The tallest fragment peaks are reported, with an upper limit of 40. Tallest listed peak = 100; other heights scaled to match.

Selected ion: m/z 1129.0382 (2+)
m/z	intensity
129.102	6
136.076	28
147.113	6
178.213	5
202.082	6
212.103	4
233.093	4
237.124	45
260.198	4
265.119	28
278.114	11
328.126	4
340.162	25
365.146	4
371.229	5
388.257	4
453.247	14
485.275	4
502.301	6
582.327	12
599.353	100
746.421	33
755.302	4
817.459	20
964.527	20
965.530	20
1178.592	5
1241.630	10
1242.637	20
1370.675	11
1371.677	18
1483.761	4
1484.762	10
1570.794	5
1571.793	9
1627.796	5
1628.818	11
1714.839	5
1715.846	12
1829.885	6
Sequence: TYYNSGSLENYFAFPNQIK isolated at M+1 - 0.85
Calculated mass: 2255.0535 Da; Share of listed intensity explained: 93%; Cleavages seen: 14 of 18; Order not fixed by the main ion series: T1-Y2, Y3-N4, S5-G6, N10-Y11
Identified fragments: 147.11 is y1, 260.20 is y2, 388.26 is y3, 502.30 is y4, 599.35 is y5, 746.42 is y6, 817.46 is y7, 964.53 is y8, 1241.63 is y10, 1370.68 is y11, 1483.76 is y12, 1570.79 is y13, 1714.84 is y15, 265.12 is b2, 129.10 is y1-18, 371.23 is y3-17, 485.28 is y4-17, 582.33 is y5-17, 755.30 is b7-18, 237.12 is a2, 202.08 is internal NS, 212.10 is internal PN, 278.11 is internal YN, 340.16 is internal PNQ, 365.15 is internal YNS, 453.25 is internal PNQI, 136.08 is imm. Y, 965.53 is y8 13C, 1242.64 is y10 13C, 1371.68 is y11 13C, 1484.76 is y12 13C, 1571.79 is y13 13C, 1715.85 is y15 13C

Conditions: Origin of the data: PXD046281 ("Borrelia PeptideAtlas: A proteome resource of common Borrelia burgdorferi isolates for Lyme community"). The biological source of the sample is Borreliella burgdorferi. Experimental condition: run type: fraction series; strain: B31-5A4; extract: total proteome, high pH reversed-phase fractionation; fraction: fraction 9.